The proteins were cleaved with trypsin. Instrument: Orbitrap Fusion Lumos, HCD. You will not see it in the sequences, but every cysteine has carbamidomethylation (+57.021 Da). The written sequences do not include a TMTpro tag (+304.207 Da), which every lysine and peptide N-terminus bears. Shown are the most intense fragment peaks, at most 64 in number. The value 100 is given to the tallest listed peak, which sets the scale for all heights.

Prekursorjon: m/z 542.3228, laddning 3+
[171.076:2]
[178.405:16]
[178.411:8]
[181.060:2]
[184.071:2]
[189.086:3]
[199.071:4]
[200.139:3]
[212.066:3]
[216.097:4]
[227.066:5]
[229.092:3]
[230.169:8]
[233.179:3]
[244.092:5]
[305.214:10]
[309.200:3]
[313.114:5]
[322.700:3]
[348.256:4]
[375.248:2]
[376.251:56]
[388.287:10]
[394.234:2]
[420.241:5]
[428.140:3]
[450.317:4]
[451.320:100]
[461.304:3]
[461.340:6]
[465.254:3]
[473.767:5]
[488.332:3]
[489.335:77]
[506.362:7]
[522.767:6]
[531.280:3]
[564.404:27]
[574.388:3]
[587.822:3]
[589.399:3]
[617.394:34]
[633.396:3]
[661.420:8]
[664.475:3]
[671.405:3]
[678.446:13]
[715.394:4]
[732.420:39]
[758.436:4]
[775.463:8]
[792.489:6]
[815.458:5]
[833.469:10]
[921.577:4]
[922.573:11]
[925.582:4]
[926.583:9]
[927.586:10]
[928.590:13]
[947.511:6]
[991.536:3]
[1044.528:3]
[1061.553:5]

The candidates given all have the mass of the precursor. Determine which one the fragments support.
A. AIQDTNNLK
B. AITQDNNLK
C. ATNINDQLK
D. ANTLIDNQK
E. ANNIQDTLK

Candidate A, AIQDTNNLK.

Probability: 0.99
Peak identities: 451.320 (y1); 489.335 (b2); 376.251 (b1); 732.420 (b4); 617.394 (b3); 564.404 (y2); 678.446 (y3); 305.214 (intact tag); 833.469 (b5); 775.463 (y4-NH3); 661.420 (y3-NH3); 461.340 (a2); 947.511 (b6); 792.489 (y4); 244.092 (QD internal); 815.458 (b5-H2O); 1061.553 (b7); 348.256 (a1); 715.394 (b4-NH3); 216.097 (TN internal); 1044.528 (b7-NH3); 589.399 (a3); 229.092 (NN internal); 991.536 (y6-NH3)